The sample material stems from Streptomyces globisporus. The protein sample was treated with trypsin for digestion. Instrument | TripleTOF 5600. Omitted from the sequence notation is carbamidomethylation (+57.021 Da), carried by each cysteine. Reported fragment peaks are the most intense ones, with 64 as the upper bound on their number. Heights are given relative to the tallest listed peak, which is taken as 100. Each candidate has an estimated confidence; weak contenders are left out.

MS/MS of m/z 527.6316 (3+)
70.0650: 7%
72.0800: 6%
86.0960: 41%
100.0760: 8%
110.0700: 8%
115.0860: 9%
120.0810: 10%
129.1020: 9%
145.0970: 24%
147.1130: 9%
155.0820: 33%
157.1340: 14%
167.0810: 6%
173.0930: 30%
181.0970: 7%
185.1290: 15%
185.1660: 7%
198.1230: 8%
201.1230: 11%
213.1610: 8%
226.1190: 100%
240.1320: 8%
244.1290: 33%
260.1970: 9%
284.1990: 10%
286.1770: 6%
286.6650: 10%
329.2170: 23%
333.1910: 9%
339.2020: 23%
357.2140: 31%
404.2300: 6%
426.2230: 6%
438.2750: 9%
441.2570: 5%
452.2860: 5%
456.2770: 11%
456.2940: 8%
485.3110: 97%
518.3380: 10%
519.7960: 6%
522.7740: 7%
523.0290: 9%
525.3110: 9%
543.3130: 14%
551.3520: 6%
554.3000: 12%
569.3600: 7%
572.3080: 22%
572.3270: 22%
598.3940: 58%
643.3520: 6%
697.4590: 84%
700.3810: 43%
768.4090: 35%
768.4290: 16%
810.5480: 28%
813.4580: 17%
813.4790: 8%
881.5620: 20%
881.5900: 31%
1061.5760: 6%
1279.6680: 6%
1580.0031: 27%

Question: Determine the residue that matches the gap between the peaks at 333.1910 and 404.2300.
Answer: Here the gap is 71.0390, a match for alanine (A) with its residue mass of 71.0371.

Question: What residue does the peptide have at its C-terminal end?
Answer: Lysine (K)

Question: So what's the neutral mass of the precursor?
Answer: Multiplying (m/z − 1.00728) by 3 gives a neutral mass of 1579.873 Da.

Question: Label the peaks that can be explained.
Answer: y1 +K = 147.11, y2 +W = 333.19, y3 +A = 404.23, y5 +PA = 572.33, y5(2+) = 286.67, y6 +A = 643.35, y7 +G = 700.38, y8 +I = 813.46, y10(2+) +PQ = 519.80, b3 +LDK = 357.21, b5 +SV = 543.31, b7 +PQ = 768.43, b8(2+) +I = 441.26, y1-18 = 129.10, b3-18 = 339.20, b5-18 = 525.31, a2 = 201.12, a3 = 329.22, internal GAP = 226.12, internal VPQI = 438.28, immonium P = 70.07, immonium V = 72.08, immonium L/I = 86.10

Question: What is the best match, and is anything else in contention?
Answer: LDKSVPQIGAPAAWK
Confidence in the match: 95%